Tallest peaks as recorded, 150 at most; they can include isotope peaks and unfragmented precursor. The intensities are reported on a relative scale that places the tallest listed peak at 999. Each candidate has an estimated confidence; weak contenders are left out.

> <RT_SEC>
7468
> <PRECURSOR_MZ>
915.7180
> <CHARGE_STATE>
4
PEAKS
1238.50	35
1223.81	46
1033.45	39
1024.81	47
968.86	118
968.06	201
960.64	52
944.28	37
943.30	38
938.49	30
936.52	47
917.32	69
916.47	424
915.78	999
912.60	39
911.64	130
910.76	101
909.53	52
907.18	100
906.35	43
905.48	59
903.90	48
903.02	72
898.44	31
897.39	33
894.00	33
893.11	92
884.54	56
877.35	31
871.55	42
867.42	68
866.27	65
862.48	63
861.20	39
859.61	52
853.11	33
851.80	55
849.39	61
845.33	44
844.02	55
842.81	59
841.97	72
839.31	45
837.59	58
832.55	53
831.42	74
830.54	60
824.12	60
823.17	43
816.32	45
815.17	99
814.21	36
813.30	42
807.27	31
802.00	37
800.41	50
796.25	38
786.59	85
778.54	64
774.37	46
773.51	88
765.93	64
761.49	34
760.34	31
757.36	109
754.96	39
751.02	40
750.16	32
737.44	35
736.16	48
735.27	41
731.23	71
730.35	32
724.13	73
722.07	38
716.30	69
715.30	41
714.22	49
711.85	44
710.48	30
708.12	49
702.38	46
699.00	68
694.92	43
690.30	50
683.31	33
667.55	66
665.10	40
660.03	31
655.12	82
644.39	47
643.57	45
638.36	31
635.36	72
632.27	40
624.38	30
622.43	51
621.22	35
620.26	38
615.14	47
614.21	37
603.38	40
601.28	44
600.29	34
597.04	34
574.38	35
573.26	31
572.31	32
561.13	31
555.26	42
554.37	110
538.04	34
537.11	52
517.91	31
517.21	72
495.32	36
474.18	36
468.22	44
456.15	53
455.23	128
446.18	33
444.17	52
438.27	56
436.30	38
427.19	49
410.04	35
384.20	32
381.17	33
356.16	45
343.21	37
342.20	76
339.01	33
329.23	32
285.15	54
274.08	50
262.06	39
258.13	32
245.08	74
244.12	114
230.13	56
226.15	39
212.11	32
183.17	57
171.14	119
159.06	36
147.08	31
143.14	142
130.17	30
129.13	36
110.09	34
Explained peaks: 110.09 (imm(H)), 129.13 (y1-H2O+), 143.14 (a2+), 147.08 (y1+), 171.14 (b2+), 226.15 (y2-H2O+), 244.12 (y2+), 342.20 (b4+), 381.17 (y3+), 438.27 (b5-NH3+), 455.23 (b5+), 456.15 (b5+ 13C), 468.22 (y4+), 554.37 (b6+), 555.26 (b6+ 13C), 638.36 (b7-NH3+), 724.13 (y12++), 773.51 (y13++), 905.48 (y8+), 906.35 (y8+ 13C), 968.06 (y16++), 1024.81 (y17++)
Best candidate: AVGNIVTGTDEQTQVVLNC[Carbamidomethyl]DVLSH[Carbamidomethyl]FPNLLSHPK
Probability correct: 0.60
Alternatives: AVGNIVTGTDEQTQVVLNC[Carbamidomethyl]DVLSHFPNLLSH[Carbamidomethyl]PK [0.05]; something unlisted [0.35]
The doubt is over which residue is modified.
Observed mass: 3658.843 Da

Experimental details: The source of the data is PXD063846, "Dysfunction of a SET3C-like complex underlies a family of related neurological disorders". The sample comes from Mus musculus. Conditions of this sample: material: cells; treatment: bait: wild-type EGFP-ANKRD11. The digest was prepared with trypsin. Fragmentation: HCD. Fragments were measured at unit resolution, so match them within 0.5 m/z.